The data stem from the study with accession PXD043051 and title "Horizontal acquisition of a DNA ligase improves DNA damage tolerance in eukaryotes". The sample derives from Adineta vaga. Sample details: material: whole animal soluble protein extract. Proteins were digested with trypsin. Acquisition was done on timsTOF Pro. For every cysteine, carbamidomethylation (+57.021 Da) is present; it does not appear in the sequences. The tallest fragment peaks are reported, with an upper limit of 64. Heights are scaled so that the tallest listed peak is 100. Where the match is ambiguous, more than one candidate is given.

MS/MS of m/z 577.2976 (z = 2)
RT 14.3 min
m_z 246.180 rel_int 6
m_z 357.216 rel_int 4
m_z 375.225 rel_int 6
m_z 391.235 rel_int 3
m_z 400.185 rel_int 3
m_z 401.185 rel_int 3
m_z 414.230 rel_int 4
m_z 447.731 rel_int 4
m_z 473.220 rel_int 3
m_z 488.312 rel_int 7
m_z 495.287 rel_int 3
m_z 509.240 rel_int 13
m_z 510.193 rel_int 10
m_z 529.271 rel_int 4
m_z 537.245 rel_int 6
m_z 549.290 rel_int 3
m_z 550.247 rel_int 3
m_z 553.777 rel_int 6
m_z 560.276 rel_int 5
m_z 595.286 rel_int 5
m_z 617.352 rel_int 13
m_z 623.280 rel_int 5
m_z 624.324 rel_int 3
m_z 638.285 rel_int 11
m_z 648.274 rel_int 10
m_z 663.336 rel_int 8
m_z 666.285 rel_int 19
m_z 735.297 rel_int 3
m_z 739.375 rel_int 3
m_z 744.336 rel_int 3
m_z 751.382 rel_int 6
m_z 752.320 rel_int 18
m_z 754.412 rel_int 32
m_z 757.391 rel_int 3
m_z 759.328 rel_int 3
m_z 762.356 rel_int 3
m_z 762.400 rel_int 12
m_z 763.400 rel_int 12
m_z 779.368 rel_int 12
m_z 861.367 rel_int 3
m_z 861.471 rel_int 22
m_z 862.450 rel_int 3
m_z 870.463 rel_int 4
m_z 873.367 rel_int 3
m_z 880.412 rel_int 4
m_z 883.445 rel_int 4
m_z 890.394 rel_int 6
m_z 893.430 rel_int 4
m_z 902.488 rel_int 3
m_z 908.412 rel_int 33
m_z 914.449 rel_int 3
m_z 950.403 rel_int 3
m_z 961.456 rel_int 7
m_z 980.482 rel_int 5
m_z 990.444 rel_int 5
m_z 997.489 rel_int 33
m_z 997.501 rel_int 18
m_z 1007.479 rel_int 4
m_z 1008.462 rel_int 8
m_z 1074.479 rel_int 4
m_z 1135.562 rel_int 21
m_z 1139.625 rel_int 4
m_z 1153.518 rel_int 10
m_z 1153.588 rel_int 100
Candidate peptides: {"GVNEHEIEVK": "99%"}
PTMs: none; Calculated monoisotopic mass: 1152.5775 Da; Mass error: +2.7 ppm; Explained intensity: 56%; Backbone bonds with an ion: 8 of 9; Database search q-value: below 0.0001; Measured neutral mass: 1152.581 Da; Order not fixed by the main ion series: G1-V2
Peak identities:
246.18  y_2
357.22  y_3-H2O
375.23  y_3
400.19  b_4
488.31  y_4
509.24  internal-EHEI
510.19  internal-NEHE
537.25  b_5
617.35  y_5
648.27  b_6-H2O
666.29  b_6
754.41  y_6
779.37  b_7
880.41  a_8
883.45  y_7
890.39  b_8-H2O
908.41  b_8
980.48  y_8-NH3
990.44  b_9-NH3
997.49  y_8
1007.48  b_9
1153.59  prec
Likely also present: YKVVLNSDSK (2+), giving b_3 391.24, y_5 550.25, y_6 663.34, y_7 762.40, y_8 861.47